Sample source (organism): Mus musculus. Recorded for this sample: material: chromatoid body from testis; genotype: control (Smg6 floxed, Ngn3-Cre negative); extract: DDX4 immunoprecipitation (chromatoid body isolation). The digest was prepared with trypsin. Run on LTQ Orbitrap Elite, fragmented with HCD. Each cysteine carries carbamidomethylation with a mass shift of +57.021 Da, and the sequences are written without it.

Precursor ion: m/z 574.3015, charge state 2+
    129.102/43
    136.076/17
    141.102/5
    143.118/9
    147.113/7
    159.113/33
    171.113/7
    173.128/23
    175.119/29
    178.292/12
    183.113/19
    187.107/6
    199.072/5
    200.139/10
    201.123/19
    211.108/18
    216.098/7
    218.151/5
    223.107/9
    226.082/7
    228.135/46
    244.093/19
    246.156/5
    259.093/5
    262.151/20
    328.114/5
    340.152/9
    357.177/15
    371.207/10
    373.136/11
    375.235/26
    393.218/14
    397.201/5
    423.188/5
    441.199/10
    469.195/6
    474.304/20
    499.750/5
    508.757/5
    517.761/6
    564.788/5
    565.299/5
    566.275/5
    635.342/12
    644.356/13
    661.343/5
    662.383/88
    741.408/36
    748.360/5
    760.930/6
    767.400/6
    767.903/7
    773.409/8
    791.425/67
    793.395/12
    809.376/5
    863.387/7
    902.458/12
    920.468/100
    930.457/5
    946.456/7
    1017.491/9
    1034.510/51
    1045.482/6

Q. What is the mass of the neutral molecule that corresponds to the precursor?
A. By the relation M = (m/z − 1.00728) × 2, M is 1146.588 Da.

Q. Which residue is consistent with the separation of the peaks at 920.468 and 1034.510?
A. Observed 114.042, residue mass 114.043, matched to asparagine (N).

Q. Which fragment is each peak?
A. 173.128 int(TV-CO), 175.119 y_1, 183.113 int(TV-H2O), 200.139 a_2, 201.123 int(TV), 211.108 b_2-NH3, 216.098 int(NE-CO), 226.082 int(NE-H2O), 228.135 b_2, 244.093 int(NE), 259.093 int(EE), 262.151 y_2, 340.152 b_3-NH3, 357.177 b_3, 373.136 int(NEE), 375.235 y_3, 469.195 b_4-NH3, 474.304 y_4, 508.757 y_9-H2O(2+), 517.761 y_9(2+), 565.299 precursor-H2O(2+), 662.383 y_6, 773.409 y_7-H2O, 791.425 y_7, 902.458 y_8-H2O, 920.468 y_8, 1017.491 y_9-NH3, 1034.510 y_9

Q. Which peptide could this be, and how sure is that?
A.
- INEESTVISR - confident, 99%

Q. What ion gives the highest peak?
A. The annotation at m/z 920.468 is y_8, which stands for the last 8 residues (EESTVISR), charge 1+.

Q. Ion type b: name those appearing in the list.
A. b2 and b3.

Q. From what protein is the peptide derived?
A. UDP-glucose:glycoprotein glucosyltransferase 1 (Uggt2, E9Q4X2), residues 772 to 781.

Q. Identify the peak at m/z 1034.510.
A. You are looking at y_9 at m/z 1034.510, which corresponds to the last 9 residues (NEESTVISR), charge 1+.